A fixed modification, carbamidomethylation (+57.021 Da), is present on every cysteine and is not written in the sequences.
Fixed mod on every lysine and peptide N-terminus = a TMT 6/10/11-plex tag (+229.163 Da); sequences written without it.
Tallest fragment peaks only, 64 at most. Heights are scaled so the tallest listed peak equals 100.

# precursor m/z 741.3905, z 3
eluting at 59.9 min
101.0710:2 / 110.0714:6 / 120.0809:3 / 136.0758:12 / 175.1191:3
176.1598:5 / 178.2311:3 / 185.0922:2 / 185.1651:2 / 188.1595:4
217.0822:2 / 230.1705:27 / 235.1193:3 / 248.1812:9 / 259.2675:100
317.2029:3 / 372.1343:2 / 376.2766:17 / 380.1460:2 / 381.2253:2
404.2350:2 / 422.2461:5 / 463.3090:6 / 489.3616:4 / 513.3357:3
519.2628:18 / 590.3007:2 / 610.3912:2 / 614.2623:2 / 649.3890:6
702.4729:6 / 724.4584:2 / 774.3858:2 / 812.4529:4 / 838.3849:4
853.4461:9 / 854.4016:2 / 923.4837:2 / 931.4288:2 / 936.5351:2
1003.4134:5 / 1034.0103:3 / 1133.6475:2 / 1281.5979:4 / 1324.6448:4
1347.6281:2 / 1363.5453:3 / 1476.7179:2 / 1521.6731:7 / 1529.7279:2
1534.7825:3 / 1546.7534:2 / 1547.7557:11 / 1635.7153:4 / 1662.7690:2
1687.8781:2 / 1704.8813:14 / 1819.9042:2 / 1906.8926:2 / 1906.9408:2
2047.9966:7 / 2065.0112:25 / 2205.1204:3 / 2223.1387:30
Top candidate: SSNAVGYTNYPDNVIK, carrying a sodium ion in place of a proton (+21.982 Da) at an undetermined site (0.40)
Measured neutral mass: 2221.150 Da
Labelled peaks: {"136.0758": "Imm-Y", "230.1705": "intact tag", "317.2029": "b1", "376.2766": "y1", "404.2350": "b2", "489.3616": "y2", "702.4729": "y4", "936.5351": "y6", "1534.7825": "y11", "1704.8813": "y13"}

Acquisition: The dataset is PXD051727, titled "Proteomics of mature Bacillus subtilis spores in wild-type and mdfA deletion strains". Sample from Bacillus subtilis PY79. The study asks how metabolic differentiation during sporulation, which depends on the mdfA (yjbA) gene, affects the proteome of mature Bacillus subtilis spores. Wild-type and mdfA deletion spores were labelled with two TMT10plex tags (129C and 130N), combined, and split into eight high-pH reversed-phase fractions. Sample details: strain: PY79; material: mature spores; extract: high pH reversed-phase peptide fraction; fraction: 3. Protein digestion was performed with trypsin. The mass spectrometer used for acquisition was Orbitrap Fusion.